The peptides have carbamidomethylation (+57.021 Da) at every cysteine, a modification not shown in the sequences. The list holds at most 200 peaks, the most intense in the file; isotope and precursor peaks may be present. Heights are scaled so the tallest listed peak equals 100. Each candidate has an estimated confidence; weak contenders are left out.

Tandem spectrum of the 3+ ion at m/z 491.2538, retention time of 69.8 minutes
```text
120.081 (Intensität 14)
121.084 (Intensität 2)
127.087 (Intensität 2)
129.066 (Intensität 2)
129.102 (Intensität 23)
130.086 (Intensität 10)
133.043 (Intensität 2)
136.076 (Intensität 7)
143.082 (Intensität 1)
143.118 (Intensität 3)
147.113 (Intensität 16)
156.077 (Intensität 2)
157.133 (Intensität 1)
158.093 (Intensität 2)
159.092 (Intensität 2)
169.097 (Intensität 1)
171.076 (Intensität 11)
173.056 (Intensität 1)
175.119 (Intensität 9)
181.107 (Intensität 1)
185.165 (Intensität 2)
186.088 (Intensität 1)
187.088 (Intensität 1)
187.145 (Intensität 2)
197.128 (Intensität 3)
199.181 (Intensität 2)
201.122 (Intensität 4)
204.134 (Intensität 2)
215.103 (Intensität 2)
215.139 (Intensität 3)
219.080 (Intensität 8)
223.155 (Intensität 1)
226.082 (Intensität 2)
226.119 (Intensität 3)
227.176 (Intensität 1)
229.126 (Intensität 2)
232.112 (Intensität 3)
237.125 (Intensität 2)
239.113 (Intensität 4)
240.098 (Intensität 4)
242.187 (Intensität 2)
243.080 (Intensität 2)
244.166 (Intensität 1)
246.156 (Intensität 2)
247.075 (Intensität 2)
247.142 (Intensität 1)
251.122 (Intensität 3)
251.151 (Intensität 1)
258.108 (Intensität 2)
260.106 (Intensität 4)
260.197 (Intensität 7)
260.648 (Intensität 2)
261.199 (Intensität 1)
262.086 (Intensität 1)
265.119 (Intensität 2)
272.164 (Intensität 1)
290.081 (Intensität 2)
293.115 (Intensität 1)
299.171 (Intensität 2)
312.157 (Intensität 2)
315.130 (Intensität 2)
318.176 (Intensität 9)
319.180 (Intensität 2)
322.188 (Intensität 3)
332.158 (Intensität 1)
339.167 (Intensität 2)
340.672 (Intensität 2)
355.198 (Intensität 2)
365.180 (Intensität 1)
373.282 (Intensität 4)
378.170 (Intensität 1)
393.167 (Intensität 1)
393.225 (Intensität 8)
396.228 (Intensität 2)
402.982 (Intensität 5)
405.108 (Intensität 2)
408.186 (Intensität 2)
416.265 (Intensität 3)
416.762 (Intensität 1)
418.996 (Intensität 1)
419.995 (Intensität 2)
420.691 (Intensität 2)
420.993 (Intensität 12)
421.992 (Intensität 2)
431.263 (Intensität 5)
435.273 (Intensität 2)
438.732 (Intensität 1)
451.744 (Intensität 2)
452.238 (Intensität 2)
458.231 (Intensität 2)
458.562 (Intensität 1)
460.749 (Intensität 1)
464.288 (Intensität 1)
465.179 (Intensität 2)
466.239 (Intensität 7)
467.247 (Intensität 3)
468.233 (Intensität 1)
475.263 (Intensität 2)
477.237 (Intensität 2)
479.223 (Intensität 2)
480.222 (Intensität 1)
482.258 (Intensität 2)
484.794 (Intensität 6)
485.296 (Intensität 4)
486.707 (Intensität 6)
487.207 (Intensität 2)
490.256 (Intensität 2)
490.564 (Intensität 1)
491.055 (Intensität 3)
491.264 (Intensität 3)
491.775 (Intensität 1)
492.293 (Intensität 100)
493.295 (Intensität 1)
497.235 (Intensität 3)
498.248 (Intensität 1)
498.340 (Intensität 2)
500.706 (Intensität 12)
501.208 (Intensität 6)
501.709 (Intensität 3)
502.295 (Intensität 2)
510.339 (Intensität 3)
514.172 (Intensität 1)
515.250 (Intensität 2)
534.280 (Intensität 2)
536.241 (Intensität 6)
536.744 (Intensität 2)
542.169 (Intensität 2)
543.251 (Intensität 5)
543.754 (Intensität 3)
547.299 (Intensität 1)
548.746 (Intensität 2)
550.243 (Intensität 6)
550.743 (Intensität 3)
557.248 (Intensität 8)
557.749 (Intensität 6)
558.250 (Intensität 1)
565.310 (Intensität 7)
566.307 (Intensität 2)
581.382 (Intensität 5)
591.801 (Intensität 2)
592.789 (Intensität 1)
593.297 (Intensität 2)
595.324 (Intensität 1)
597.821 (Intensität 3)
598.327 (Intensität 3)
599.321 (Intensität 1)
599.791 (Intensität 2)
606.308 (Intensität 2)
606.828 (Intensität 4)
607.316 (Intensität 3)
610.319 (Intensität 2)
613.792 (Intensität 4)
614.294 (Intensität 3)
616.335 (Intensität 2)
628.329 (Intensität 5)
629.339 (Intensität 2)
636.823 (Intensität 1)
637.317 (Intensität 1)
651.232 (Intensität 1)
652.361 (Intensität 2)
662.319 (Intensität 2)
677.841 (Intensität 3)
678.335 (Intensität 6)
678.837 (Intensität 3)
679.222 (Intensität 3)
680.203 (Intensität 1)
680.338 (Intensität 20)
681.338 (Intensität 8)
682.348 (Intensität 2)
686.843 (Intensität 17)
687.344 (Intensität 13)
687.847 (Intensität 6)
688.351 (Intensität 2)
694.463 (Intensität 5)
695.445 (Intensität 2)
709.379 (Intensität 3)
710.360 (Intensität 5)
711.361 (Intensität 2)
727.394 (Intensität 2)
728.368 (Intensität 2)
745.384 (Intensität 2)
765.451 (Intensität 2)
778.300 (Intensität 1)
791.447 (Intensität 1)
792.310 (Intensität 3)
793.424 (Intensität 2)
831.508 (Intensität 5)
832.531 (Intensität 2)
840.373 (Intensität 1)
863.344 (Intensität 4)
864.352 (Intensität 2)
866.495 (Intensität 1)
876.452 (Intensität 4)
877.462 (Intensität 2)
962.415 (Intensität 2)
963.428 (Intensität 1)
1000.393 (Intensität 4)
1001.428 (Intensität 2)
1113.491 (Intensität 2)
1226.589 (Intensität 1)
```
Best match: VCEDHHIAHLIK [very strong, 99%]
PTMs: only the fixed ones; Explained intensity: 25%; Cleavages seen: 10 of 11; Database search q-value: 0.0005; Observed mass: 1470.740 Da; Termini: one end was not made by the enzyme
Fragment assignments: y1-18 = 129.10 | y1-17 = 130.09 | C(cam) immonium = 133.04 | y1 = 147.11 | y3(2+) = 187.15 | a2 = 232.11 | y2-18 = 242.19 | b2 = 260.11 | y2 = 260.20 | y2 iso1 = 261.20 | internal-HIA = 322.19 | y3 = 373.28 | internal-CED = 405.11 | y7(2+) = 416.27 | internal-IAHL = 435.27 | y11(3+) = 458.23 | y11(3+) iso1 = 458.56 | y8(2+) = 484.79 | y8(2+) iso1 = 485.30 | y4 = 510.34 | internal-CEDH = 542.17 | b9(2+) = 550.24 | b9(2+) iso1 = 550.74 | y5 = 581.38 | y10-18(2+) = 597.82 | y10-18(2+) iso1 = 598.33 | y10(2+) = 606.83 | y11-18(2+) = 677.84 | y11-17(2+) = 678.34 | y11-17(2+) iso1 = 678.84 | y11(2+) = 686.84 | y11(2+) iso1 = 687.34 | y11(2+) iso2 = 687.85 | y11(2+) iso3 = 688.35 | y6 = 694.46 | b6 = 778.30 | b8 = 962.42

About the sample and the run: Material from Dicentrarchus labrax was analysed. Recorded for this sample: material: blood serum. enzyme=trypsin. Data acquired on Orbitrap Exploris 480.